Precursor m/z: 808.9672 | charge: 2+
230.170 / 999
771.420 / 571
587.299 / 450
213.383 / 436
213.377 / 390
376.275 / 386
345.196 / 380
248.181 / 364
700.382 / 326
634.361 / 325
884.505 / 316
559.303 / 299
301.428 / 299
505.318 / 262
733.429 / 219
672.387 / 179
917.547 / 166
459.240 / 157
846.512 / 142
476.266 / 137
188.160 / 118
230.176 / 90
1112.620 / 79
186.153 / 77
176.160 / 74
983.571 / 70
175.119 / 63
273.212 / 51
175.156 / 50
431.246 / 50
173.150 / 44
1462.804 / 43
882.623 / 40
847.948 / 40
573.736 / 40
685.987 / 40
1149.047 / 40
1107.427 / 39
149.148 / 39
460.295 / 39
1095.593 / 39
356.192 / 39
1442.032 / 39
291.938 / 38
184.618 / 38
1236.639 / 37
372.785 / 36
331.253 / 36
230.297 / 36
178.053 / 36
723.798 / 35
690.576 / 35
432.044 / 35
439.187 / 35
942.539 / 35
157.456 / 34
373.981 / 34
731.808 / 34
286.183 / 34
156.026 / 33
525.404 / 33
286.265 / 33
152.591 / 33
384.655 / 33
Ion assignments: 376.275 [y1 +K(+229.16)], 505.318 [y2 +E], 634.361 [y3 +E], 733.429 [y4 +V], 846.512 [y5 +L], 917.547 [y6 +A], 345.196 [b1 +(+229.16)-D], 459.240 [b2 +N], 587.299 [b3 +Q], 700.382 [b4 +L], 771.420 [b5 +A], 884.505 [b6 +L], 983.571 [b7 +V], 1112.620 [b8 +E], 1095.593 [b8-NH3], 431.246 [a2], 559.303 [a3], 672.387 [a4], 356.192 [internal NQL], 230.170 [tag ion]
Possible sequences:
  (+229.16)-DNQLALVEEK(+229.16), 99%
Modified residues: a TMT 6/10/11-plex tag on the N-terminus and a TMT 6/10/11-plex tag on K10; Formula: C65[13C]8H123N15[15N]2O23; Calculated mass: 1615.9187 Da; Intensity explained: 62%; Bonds covered: 9 of 9; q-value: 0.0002; Neutral mass: 1615.920 Da

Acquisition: Organism(s): Mus musculus. Recorded for this sample: run type: fraction series; material: hippocampus; time: 12 months of age; extract: RIPA-insoluble fraction (8 M urea, 2% SDS); tmt mix: wild type and N40K transgenic; fraction: 30. Cleaved with trypsin. Instrument = Q Exactive HF; fragmentation = HCD.